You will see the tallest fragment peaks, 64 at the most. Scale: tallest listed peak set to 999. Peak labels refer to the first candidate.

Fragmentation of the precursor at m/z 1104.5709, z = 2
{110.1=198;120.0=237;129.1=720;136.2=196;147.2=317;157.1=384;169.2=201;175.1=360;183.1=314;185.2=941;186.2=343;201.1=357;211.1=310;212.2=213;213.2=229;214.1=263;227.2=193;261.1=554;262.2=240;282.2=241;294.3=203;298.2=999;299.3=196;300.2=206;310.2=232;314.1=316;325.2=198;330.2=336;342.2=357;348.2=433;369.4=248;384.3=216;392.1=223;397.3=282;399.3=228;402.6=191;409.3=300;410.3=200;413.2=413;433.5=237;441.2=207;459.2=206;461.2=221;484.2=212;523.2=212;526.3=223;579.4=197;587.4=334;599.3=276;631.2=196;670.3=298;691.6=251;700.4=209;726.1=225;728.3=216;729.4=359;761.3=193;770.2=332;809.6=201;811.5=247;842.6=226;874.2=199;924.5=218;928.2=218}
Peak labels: 129.1 is y1-H2O | 348.2 is b3 | 201.1 is b2 | 330.2 is b3-H2O | 587.4 is b11 2+ | 147.2 is y1 | 183.1 is b2-H2O | 409.3 is y3 | 670.3 is y5 | 120.0 is Imm-F | 392.1 is y3-NH3 | 461.2 is b4 | 523.2 is y4 | 294.3 is y2 | 110.1 is Imm-H
Proposed peptide: ISFLIDADGKIEHVFNDFK (confident)
Chemical formula: C103H154N24O30; Share of listed intensity explained: 25%; Bond coverage: 9 of 18; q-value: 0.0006; Order not fixed by the main ion series: I1-S2, I5-I11, E12-V14

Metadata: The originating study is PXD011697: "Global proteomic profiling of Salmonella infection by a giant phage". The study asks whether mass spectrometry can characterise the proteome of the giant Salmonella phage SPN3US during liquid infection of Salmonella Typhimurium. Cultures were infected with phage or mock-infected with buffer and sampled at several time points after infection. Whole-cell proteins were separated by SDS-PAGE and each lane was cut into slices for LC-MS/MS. Conditions of this sample: organism: Salmonella enterica serovar Typhimurium; material: cells; medium: M9CA medium with glucose. The sample was digested using trypsin. What were the spectra measured on? Orbitrap Fusion Lumos. Fragments were measured at unit resolution, so match them within 0.5 m/z.